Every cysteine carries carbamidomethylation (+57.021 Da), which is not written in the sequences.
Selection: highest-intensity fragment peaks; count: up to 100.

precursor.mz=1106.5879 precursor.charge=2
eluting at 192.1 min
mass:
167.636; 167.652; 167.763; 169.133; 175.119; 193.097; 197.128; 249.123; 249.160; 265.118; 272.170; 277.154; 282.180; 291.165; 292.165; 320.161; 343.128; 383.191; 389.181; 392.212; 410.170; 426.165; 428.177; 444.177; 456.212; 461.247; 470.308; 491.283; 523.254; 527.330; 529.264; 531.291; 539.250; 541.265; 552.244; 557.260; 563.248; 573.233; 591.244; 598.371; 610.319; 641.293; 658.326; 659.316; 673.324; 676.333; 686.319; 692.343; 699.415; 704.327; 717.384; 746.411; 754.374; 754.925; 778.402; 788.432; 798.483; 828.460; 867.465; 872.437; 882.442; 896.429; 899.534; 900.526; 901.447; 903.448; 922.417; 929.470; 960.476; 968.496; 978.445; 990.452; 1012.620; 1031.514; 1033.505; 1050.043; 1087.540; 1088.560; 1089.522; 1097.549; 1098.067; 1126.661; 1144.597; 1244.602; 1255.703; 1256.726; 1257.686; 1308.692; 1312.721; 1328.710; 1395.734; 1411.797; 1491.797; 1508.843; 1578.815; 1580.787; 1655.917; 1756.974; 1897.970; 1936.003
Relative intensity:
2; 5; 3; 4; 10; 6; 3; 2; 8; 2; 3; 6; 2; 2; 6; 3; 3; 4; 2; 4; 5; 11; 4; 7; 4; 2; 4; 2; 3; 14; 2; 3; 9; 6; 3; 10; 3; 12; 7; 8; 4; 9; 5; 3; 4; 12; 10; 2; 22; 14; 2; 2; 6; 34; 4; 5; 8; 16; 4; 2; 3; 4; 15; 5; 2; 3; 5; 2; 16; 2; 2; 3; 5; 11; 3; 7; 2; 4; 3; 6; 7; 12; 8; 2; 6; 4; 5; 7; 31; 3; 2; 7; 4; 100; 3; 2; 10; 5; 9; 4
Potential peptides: no confident match
Observed mass: 2211.161 Da

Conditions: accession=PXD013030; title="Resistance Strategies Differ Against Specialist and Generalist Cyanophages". The study examines how naturally resistant marine Synechococcus cyanobacteria resist infection by specialist and generalist cyanophages, and whether resistance acts outside the cell (blocking entry) or inside it (arrest during infection). Proteomics was run on cyanobacterial cultures infected with cyanophages, plus an uninfected culture. Experimental condition: organism: Synechococcus; treatment: cyanophage infection. The peptides come from proteins digested with trypsin. The fragmentation method was HCD, and the measurements were made on Q Exactive.